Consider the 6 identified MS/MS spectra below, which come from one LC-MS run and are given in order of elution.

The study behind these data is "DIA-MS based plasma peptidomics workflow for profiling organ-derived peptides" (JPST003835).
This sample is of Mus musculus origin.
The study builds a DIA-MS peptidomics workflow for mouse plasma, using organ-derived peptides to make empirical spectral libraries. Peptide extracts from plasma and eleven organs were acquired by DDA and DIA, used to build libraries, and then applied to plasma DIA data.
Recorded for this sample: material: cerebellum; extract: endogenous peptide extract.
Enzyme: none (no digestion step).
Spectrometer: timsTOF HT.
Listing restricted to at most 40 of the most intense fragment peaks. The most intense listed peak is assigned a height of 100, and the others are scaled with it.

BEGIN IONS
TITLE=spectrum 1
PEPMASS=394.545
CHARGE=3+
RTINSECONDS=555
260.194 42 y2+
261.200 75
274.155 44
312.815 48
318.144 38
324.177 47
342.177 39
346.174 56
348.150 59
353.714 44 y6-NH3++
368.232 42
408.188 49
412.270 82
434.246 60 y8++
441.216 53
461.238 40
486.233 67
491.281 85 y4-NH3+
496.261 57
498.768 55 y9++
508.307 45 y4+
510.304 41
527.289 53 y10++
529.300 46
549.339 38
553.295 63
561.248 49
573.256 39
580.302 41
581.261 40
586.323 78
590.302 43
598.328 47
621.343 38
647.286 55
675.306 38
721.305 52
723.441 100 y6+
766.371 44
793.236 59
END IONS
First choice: GAGESGKSTFLK
How sure: 0.99
Also possible: -

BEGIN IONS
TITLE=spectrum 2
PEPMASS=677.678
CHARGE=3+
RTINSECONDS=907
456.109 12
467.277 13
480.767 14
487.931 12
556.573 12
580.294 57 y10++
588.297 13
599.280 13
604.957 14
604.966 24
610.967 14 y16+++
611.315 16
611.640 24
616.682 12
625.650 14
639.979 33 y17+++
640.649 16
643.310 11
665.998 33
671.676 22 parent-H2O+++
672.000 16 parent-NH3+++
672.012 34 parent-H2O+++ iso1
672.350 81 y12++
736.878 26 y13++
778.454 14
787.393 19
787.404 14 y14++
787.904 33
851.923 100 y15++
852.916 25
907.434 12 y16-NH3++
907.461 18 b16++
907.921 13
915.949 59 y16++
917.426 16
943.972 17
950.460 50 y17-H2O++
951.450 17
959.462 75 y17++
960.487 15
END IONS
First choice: LSQETEALGRSQDRLEAQ
How sure: 0.90
Also possible: -

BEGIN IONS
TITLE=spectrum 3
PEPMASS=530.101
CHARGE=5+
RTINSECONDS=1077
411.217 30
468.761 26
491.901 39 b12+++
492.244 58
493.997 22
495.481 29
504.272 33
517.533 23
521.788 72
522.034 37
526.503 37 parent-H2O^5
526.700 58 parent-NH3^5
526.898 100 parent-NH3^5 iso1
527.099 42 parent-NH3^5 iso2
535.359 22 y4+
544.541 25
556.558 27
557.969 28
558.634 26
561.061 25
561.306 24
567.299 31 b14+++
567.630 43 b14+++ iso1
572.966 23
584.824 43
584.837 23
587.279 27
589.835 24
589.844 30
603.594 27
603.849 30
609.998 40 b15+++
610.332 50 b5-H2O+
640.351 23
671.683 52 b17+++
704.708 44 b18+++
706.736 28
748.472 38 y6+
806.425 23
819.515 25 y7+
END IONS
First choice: SMPRREGMERKDLLKANVKIFK
How sure: 0.90
Also possible: -

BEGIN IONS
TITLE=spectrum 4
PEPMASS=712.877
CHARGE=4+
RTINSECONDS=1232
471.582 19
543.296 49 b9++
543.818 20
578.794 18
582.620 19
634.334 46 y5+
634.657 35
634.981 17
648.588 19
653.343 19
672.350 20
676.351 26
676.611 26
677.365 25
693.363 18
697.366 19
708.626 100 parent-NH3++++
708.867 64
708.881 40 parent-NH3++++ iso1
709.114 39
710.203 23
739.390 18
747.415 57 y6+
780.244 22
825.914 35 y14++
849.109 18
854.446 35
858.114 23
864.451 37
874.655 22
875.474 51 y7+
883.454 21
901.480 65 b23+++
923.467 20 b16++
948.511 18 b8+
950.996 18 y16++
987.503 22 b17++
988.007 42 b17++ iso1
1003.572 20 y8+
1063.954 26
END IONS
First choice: NALRYTTKHLNDETTSKQIRSMLQ
How sure: 0.90
Also possible: -

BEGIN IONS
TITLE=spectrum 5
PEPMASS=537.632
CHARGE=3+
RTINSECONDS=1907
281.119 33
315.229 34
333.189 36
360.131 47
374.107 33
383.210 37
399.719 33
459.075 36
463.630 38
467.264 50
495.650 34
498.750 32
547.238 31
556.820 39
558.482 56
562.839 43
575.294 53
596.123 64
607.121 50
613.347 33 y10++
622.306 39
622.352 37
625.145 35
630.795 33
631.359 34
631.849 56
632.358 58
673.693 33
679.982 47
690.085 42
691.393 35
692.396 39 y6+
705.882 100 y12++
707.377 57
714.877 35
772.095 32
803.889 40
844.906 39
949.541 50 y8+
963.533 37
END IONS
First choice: TVGQLYKESLTKLM
How sure: 0.90
Also possible: -

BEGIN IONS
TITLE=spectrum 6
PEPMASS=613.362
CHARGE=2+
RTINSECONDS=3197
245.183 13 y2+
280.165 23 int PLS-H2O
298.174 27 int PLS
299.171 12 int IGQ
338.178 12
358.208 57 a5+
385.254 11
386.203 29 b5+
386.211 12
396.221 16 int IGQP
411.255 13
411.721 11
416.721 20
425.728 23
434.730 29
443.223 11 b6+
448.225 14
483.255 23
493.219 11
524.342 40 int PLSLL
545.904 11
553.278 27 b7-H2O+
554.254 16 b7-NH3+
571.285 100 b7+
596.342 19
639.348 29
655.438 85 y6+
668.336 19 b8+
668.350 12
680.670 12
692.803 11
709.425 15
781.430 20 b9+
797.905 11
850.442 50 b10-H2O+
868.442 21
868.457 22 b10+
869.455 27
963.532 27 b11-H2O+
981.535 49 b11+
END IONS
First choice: ASGGIGQPLSLLL
How sure: 0.99
Also possible: -